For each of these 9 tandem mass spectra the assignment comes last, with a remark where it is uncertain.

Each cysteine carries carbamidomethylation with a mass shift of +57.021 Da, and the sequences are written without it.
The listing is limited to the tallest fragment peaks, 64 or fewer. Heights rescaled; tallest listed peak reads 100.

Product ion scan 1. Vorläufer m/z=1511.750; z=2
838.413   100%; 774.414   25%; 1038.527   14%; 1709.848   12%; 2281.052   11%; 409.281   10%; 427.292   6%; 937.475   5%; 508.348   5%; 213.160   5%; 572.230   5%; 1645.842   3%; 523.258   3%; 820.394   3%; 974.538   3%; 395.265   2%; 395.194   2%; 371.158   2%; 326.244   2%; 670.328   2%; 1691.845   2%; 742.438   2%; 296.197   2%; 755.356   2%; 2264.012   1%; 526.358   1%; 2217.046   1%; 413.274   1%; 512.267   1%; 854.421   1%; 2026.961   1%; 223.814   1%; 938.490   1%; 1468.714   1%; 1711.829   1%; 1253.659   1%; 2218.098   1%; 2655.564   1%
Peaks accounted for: 213.16 b2; 326.24 b3; 371.16 int. DPSA; 395.19 y3; 409.28 b4-H2O; 427.29 b4; 508.35 b5-H2O; 523.26 y4; 526.36 b5; 572.23 int. PSADSN; 670.33 y5; 742.44 b7; 774.41 y7-CH4SO; 820.39 y7-H2O; 838.41 y7; 937.48 y8; 1038.53 y9; 1468.71 y13; 1645.84 y16-CH4SO; 1691.85 y16-H2O; 1709.85 y16; 2264.01 y22-NH3; 2281.05 y22
Candidates, best first:
- VILTVTDPSADSNPGSTDTITVPAFQM(+15.99)TK (prob. 90%)
Modified residues: oxidation on M27
Protein: Uncharacterized protein (NVIE_016740, A0A060HS03)
Organism: Nitrososphaera viennensis
Precursor neutral mass: 3021.485 Da

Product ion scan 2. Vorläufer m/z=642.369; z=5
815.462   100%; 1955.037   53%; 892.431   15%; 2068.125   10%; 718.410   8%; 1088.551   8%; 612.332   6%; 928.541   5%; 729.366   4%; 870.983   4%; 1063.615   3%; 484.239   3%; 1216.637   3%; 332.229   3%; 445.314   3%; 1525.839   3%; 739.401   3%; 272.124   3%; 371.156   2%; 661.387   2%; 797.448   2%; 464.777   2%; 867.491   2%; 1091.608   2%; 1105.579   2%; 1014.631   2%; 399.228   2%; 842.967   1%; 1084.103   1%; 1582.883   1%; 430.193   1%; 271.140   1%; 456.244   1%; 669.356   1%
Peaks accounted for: 272.12 int. GVD; 332.23 y3; 371.16 int. PGSE; 399.23 y8-H2O++; 445.31 y4; 464.78 y9++; 484.24 int. PGSEL; 612.33 int. PGSELK; 661.39 y6; 718.41 y7; 729.37 int. PNDRVF; 797.45 y8-H2O; 815.46 y8; 928.54 y9; 1084.10 b20++; 1525.84 b13
Candidates, best first:
- VIPNDRVFYPVKPIVGTGVDILPGSELKGK (prob. 90%)
Modified residues: none
Protein: Glucose/ribitol dehydrogenase family protein (sdr-1, A0A060HH82)
Organism: Nitrososphaera viennensis
Precursor neutral mass: 3206.809 Da

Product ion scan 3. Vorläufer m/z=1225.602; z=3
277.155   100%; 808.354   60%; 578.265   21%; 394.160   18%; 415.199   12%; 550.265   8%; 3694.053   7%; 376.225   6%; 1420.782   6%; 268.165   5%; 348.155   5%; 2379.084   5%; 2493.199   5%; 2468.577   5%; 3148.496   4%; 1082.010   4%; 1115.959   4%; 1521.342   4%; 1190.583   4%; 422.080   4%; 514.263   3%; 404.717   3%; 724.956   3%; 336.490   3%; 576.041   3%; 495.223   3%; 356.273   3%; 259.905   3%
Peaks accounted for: 268.17 int. PIG; 277.16 b2; 348.16 int. PSY; 376.23 b3; 394.16 y3; 415.20 int. PIGM(+15.99); 495.22 int. PSYF; 578.27 int. PIGM(+15.99)Y; 808.35 y7
Candidates, best first:
- IYVPSYFFNNLSVVDGKHDNIMTVIPIGM(+15.99)YPD (prob. 60%)
Precursor neutral mass: 3673.784 Da

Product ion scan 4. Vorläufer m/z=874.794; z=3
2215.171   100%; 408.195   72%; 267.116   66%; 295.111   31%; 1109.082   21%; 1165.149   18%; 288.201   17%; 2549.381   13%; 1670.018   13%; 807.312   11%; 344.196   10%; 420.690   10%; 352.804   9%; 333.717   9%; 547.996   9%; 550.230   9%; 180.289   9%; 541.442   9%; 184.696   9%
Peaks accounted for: 267.12 a2; 295.11 b2; 344.20 b3-CH4SO; 408.20 b3; 2215.17 y18
Candidates, best first:
- M(+15.99)FISTVETIYQIIPYYEALRR (prob. 60%)
Precursor neutral mass: 2621.360 Da

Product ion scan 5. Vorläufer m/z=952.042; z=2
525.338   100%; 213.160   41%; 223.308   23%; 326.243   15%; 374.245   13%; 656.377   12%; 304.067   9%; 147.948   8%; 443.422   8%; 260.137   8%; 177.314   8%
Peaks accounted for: 213.16 b2; 326.24 b3; 374.25 int. IIF; 525.34 y5; 656.38 y6
Candidates, best first:
- VIIFLTADAFGVMPPIAK (prob. 60%)
Precursor neutral mass: 1902.069 Da

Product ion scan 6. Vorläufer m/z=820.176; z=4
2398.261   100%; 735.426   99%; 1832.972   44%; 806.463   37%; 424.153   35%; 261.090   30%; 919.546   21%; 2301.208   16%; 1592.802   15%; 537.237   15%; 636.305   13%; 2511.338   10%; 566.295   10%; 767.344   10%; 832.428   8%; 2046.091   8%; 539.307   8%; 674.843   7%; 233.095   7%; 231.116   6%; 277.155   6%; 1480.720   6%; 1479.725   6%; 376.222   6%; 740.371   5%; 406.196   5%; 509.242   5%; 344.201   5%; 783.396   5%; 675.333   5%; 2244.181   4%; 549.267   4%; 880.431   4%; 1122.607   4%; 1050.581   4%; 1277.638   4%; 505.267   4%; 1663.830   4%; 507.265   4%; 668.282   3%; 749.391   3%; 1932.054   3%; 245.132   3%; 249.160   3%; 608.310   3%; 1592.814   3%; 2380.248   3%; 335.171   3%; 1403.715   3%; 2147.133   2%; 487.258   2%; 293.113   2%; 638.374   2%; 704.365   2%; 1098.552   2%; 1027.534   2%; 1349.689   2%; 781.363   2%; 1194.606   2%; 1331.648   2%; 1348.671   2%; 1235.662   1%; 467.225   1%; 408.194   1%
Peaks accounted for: 231.12 int. VM; 233.10 a2; 245.13 int. ML; 249.16 int. YL-CO; 261.09 b2; 277.16 int. YL; 293.11 int. EY; 344.20 int. LVM; 376.22 int. YLV; 406.20 int. EYL; 424.15 b3; 467.23 int. PGPTN; 505.27 int. EYLV; 507.27 int. YLVM; 509.24 a4; 537.24 b4; 539.31 y4; 566.30 int. PGPTNV; 608.31 a5; 636.31 b5; 638.37 y5; 735.43 y6; 767.34 b6; 806.46 y7; 880.43 b7; 919.55 y8; 1050.58 y9; 1235.66 y11; 1349.69 y12-NH3; 1832.97 y16; 1932.05 y17; 2046.09 y18; 2147.13 y19; 2244.18 y20; 2301.21 y21; 2380.25 y22-H2O; 2398.26 y22; 2511.34 y23
Candidates, best first:
- MEYLVMLPGPTNVPNRVMNAMLAPVINHR (prob. 99%)
Modified residues: none
Protein: Uncharacterized aminotransferase OR putativesoluble hydrogenase, small subunit (NVIE_011960, A0A060HFQ8)
Organism: Nitrososphaera viennensis
Precursor neutral mass: 3276.675 Da

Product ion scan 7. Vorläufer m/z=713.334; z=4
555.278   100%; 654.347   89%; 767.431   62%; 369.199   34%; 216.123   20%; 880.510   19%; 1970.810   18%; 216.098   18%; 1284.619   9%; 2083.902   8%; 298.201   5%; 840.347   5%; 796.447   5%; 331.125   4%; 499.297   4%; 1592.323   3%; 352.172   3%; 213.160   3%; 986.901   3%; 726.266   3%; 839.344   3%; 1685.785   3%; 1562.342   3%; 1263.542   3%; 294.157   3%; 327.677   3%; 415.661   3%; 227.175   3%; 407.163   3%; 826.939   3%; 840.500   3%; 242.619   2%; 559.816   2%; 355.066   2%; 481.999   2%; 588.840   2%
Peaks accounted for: 213.16 int. IV; 216.10 b2; 227.18 int. II; 294.16 int. GHV; 327.68 y5++; 331.13 b3; 352.17 y3-NH3; 369.20 y3; 555.28 y4; 654.35 y5; 726.27 b6; 767.43 y6; 880.51 y7; 1263.54 b11; 1970.81 b17; 2083.90 b18
Candidates, best first:
- SQDEEHIGHVMKEM(+15.99)DGMIIVWGHR (prob. 70%)
- SQDEEHIGHVMKEMDGM(+15.99)IIVWGHR (prob. 15%)
- SQDEEHIGHVM(+15.99)KEMDGMIIVWGHR (prob. 5%)
Localization is not certain.
Protein: Uncharacterized protein (NVIE_010650, A0A060HNZ6)
Organism: Nitrososphaera viennensis
Precursor neutral mass: 2849.307 Da

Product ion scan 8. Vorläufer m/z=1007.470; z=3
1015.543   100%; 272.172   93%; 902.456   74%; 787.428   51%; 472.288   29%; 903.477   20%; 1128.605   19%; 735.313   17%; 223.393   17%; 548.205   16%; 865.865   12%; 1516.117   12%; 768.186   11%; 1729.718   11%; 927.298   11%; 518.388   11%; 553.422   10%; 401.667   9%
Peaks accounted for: 272.17 y2; 472.29 y4; 735.31 b13++; 787.43 y7; 902.46 y8; 1015.54 y9; 1729.72 b15
Candidates, best first:
- VAIDDHINNM(+15.99)SNEMEYLLDSIDSIPR (prob. 80%)
- VAIDDHINNMSNEM(+15.99)EYLLDSIDSIPR (prob. 10%)
Localization is not certain.
Protein: Uncharacterized protein (NVIE_001800, A0A060HFJ9)
Organism: Nitrososphaera viennensis
Precursor neutral mass: 3019.388 Da

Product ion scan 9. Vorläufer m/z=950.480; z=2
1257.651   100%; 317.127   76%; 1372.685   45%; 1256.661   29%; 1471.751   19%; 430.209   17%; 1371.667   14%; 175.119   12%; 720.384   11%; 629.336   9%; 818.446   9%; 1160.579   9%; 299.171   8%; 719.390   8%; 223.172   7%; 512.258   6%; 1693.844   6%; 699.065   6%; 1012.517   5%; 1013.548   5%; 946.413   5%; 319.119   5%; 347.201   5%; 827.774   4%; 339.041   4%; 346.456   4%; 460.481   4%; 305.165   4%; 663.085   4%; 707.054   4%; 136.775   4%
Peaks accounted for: 175.12 y1; 299.17 int. GQL; 317.13 b3; 347.20 y3; 430.21 b4; 512.26 b5-NH3; 719.39 y6; 818.45 y7; 1012.52 y9; 1256.66 y11; 1371.67 y12; 1693.84 y15-H2O
Candidates, best first:
- MGQLVDPFGHVWSVATR (prob. 99%)
Modified residues: none
Protein: Putative glyoxalase/bleomycin resistance protein/dioxygenase (NVIE_025150, A0A060HJQ9)
Organism: Nitrososphaera viennensis
Precursor neutral mass: 1898.945 Da

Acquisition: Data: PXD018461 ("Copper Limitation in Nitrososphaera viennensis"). Sample: Nitrososphaera viennensis EN76. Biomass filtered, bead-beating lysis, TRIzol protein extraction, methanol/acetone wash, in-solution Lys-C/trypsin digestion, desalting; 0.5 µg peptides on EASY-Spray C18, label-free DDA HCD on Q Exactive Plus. The protease here was trypsin. What were the spectra measured on? Q Exactive Plus. Fragment m/z values are singly charged equivalents where a charge could be assigned, and as recorded otherwise.